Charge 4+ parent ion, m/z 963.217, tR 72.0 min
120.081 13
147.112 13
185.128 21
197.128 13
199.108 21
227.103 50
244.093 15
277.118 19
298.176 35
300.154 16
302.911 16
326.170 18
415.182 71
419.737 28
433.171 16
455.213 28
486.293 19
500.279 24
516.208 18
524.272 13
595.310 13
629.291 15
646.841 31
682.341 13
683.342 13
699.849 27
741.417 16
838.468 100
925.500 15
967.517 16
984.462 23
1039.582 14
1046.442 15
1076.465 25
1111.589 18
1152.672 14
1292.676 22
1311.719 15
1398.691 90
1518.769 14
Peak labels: Imm-F 120.08 | y1 147.11 | a2 277.12 | internal PVT 298.18 | internal EPV 326.17 | y8^2+ 419.74 | b3 433.17 | internal EEPV 455.21 | y4 486.29 | b4-H2O 516.21 | internal PVTPE 524.27 | internal PSAPEL 595.31 | b5-H2O 629.29 | y12^2+ 646.84 | y7 741.42 | y8 838.47 | y9 967.52 | b8 1076.47 | y12 1292.68 | y14 1518.77
Likeliest peptide: (ac)-DFQTLENWMLQTLNEEPVTPEPEVEPPSAPELK, 30%
Precursor neutral mass: 3848.839 Da

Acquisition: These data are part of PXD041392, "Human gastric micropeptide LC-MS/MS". Derived from Homo sapiens. Conditions of this sample: extract: 3-10 kDa ultrafiltration fraction. Enzyme used for proteolysis: trypsin. Mass spectrometer Orbitrap Fusion Lumos, fragmentation HCD.